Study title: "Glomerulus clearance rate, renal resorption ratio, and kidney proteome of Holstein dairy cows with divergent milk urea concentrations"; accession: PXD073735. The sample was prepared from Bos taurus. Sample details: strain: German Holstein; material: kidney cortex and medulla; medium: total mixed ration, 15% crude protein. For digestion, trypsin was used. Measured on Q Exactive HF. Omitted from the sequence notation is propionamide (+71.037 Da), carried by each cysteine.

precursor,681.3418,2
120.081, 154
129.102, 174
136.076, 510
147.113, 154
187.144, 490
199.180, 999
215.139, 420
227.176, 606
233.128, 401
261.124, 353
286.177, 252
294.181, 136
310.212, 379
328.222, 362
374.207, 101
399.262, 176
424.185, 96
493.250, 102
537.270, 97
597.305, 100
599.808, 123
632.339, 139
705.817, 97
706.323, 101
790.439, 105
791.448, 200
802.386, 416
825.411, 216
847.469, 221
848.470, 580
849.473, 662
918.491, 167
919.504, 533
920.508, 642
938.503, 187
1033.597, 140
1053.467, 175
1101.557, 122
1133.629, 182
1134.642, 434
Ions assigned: 147.11 y1 +K, 597.31 y4 +WYT, 825.41 y6 +VE, 938.50 y7 +I, 1101.56 y8 +Y, 599.81 y9²⁺ +P, 261.12 b2 +YP, 424.19 b3 +Y, 537.27 b4 +I, 129.10 y1-H2O, 233.13 a2, 374.21 int(PYI), 136.08 imm. Y
Ranking:
* YPYIVEWYTK (0.99)
Mods: none; Cleavages seen: 6 of 9; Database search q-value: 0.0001; Neutral mass: 1360.669 Da; Order not fixed by the main ion series: V5-E6, W7-T9